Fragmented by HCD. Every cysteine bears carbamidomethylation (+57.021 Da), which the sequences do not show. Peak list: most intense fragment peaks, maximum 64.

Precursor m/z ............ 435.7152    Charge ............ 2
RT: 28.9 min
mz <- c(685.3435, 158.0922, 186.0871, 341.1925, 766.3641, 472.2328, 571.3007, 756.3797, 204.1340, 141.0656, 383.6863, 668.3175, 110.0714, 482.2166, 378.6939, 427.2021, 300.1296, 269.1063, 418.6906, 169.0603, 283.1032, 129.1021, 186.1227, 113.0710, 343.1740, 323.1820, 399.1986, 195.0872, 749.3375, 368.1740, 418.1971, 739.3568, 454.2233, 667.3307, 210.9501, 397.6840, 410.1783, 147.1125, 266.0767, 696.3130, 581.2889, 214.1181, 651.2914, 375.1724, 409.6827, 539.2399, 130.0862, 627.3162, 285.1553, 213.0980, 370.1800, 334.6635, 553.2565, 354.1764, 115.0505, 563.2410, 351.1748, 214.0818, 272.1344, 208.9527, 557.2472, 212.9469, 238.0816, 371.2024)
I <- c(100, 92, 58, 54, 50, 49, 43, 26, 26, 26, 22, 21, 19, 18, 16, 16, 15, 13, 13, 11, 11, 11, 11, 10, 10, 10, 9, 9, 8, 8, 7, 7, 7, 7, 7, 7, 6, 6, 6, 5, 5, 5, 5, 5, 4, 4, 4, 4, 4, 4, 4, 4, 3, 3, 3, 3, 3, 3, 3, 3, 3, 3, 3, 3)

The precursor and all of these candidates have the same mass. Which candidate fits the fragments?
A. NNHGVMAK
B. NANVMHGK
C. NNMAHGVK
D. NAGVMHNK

Answer B: NANVMHGK. For the b and y ions, the match counts are 3 for A, 12 for B, 3 for C and 6 for D.

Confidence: very strong, 99%
Peaks accounted for: imm(H) 110.07; y1-H2O 129.10; y1-NH3 130.09; y1 147.11; a2 158.09; b2-NH3 169.06; b2 186.09; y2-H2O 186.12; internal HG 195.09; y2 204.13; internal NV 214.12; internal MH 269.11; a3 272.13; b3-NH3 283.10; internal ANV 285.16; b3 300.13; y3-H2O 323.18; y6-NH3++ 334.66; y3 341.19; y6++ 343.17; internal VMH 368.17; y7-NH3++ 370.18; a4 371.20; y7++ 378.69; b4 399.20; p-NH3++ 427.20; y4-H2O 454.22; y4 472.23; internal NVMH 482.22; y5 571.30; y6-NH3 668.32; y6 685.34; y7-NH3 739.36; y7 756.38